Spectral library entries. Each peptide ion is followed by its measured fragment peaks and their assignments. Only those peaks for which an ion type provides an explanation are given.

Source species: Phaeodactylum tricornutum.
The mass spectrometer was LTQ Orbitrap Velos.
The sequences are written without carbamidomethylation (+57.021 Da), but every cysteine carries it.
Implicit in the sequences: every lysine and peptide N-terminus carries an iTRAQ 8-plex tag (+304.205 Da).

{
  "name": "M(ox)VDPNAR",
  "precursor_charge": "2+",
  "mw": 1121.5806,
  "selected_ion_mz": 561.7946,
  "ions": [[112.086, 47, "imm. R-NH3"], [158.092, 67, "y_1-NH3"], [175.118, 267, "y_1"], [186.086, 19, "internal-NA"], [212.102, 108, "internal-PN"], [229.129, 27, "y_4 2+"], [246.156, 38, "y_2"], [283.139, 76, "internal-PNA"], [343.170, 43, "y_3-NH3"], [439.238, 30, "y_4-H2O"], [440.224, 142, "y_4-NH3"], [452.242, 46, "b_1"], [457.251, 1000, "y_4"], [487.311, 30, "b_2-CH4SO"], [529.795, 22, "p-CH4SO 2+"], [572.282, 21, "y_5"], [602.339, 144, "b_3-CH4SO"], [666.341, 31, "b_3"]]
}
Estimated probability: 99%

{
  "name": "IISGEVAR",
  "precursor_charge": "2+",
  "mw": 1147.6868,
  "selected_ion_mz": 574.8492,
  "ions": [[102.055, 117, "imm. E"], [112.086, 145, "imm. R-NH3"], [129.113, 51, "imm. R"], [158.092, 245, "y_1-NH3"], [175.118, 1000, "y_1"], [229.130, 170, "y_2-NH3"], [246.156, 62, "y_2"], [274.104, 229, "internal-SGE"], [305.206, 87, "intact tag"], [328.198, 83, "y_3-NH3"], [345.223, 206, "y_3"], [373.169, 102, "internal-SGEV"], [387.186, 127, "internal-ISGE"], [418.292, 324, "b_1"], [474.264, 69, "y_4"], [531.282, 104, "y_5"], [618.317, 349, "y_6"], [731.404, 369, "y_7"], [804.475, 90, "b_5"]]
}
Estimated probability: 99%

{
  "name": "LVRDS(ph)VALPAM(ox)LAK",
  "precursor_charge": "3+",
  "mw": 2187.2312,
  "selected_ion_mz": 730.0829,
  "ions": [[141.102, 98, "internal-PA-CO"], [169.097, 120, "internal-PA"], [316.133, 207, "internal-PAM(ox)"], [394.748, 203, "b_4 2+"], [418.296, 84, "b_1"], [429.214, 86, "internal-LPAM(ox)"], [429.259, 353, "b_5-H3PO4 2+"], [443.786, 260, "y_6-CH4SO 2+"], [451.316, 487, "y_1"], [475.785, 623, "y_6 2+"], [478.249, 122, "b_5 2+"], [478.794, 838, "b_6-H3PO4 2+"], [514.313, 435, "b_7-H3PO4 2+"], [522.353, 572, "y_2"], [532.329, 76, "y_7 2+"], [563.301, 1000, "b_7 2+"], [570.856, 524, "b_8-H3PO4 2+"], [619.377, 130, "b_9-H3PO4 2+"], [619.844, 596, "b_8 2+"], [635.439, 341, "y_3"], [654.899, 127, "b_10-H3PO4 2+"], [697.423, 406, "p-H3PO4 3+"], [703.889, 126, "b_10 2+"], [708.751, 131, "p-CH4SO 3+"], [718.476, 121, "y_4-CH4SO"], [728.419, 101, "b_11-H3PO4 2+"], [782.472, 185, "y_4"], [788.491, 78, "b_4"], [789.509, 120, "y_5-CH4SO"], [853.514, 129, "y_5"], [886.564, 640, "y_6-CH4SO"], [950.564, 511, "y_6"], [956.581, 102, "b_6-H3PO4"], [1027.621, 185, "b_7-H3PO4"], [1125.589, 176, "b_7"], [1140.704, 489, "b_8-H3PO4"], [1210.683, 96, "a_8"], [1238.677, 358, "b_8"]]
}
Estimated probability: 99%